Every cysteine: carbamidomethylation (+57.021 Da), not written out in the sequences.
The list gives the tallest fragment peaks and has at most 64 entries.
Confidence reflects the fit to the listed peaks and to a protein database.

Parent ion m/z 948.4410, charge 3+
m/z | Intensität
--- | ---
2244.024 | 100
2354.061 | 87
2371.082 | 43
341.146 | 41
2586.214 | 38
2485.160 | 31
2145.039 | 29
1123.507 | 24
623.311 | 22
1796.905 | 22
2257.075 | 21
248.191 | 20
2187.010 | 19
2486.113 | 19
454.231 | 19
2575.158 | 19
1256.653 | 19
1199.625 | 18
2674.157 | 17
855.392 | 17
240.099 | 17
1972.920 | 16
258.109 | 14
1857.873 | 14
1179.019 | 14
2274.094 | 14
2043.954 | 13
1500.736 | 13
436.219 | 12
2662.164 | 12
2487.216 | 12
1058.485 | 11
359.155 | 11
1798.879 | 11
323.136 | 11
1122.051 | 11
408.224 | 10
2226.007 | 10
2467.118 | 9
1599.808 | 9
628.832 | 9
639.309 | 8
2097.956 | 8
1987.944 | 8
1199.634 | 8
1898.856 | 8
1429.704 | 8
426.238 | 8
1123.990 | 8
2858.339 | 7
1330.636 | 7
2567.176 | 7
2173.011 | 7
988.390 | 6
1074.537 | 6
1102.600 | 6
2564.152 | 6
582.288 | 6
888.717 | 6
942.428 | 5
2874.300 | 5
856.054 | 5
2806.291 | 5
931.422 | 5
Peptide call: EQTLQGAEEDEDLEGPPSY[+79.9663]K[+4.0251]PPTPK[+4.0251] (confidence 0.70); alternatively EQTLQGAEEDEDLEGPPSYK[+4.0251]PPT[+79.9663]PK[+4.0251] (confidence 0.20)
Protein's organism: Homo sapiens | Measured neutral mass: 2842.301 Da
Interpreted peaks (top candidate):
mz,ion
248.191,y(2)
1199.634,y(10)
1256.653,y(11)
628.832,y(11)++
1857.873,y(16)
1058.485,y(18)++
2187.010,y(19)
2244.024,y(20)
2485.160,y(22)
2586.214,y(23)
258.109,b(2)
359.155,b(3)
2097.956,y(18)-H2O
2226.007,y(20)-H2O
2354.061,y(21)-H2O
240.099,b(2)-H2O
341.146,b(3)-H2O
454.231,b(4)-H2O
582.288,b(5)-H2O
639.309,b(6)-H2O

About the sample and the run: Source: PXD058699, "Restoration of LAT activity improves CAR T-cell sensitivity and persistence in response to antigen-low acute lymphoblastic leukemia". The sample analysed here came from Homo sapiens. Proteins were subjected to digestion with trypsin. Instrument | Q Exactive HF-X. Note that fragments of known charge are reported as if singly charged.